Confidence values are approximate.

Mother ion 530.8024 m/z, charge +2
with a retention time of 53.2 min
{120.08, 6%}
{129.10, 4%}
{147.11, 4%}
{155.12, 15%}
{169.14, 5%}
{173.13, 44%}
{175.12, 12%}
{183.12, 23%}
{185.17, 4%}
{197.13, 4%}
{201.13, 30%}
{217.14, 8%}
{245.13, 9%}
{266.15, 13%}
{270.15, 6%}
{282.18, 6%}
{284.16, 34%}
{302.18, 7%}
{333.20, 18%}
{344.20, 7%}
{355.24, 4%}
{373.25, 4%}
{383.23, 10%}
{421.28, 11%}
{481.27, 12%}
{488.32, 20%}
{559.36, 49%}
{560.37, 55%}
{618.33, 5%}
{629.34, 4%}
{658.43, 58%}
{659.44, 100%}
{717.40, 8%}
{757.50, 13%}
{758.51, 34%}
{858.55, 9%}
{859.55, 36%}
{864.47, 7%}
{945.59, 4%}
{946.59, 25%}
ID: VPFVVAN(+0.98)WK
Conf.: 85%
Molecular formula: C53H77N11O12 | Mass error: +14.1 ppm | Cleavages seen: 6 of 8 | Precursor neutral mass: 1059.590 Da | Residues the ladder does not order: V5-N7
What each peak is: immonium F (120.08) | y(1)-H2O (129.10) | y(1) (147.11) | a(2) (169.14) | b(2) (197.13) | y(2) (333.20) | b(3) (344.20) | y(8)++ (481.27) | y(5) (618.33) | y(6) (717.40) | y(7) (864.47)

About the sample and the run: Experimental condition: material: bacterial cells; medium: meat simulation medium; time: exponential growth phase. Digest: trypsin. The measurements used Q Exactive HF-X as the mass spectrometer and HCD for fragmentation.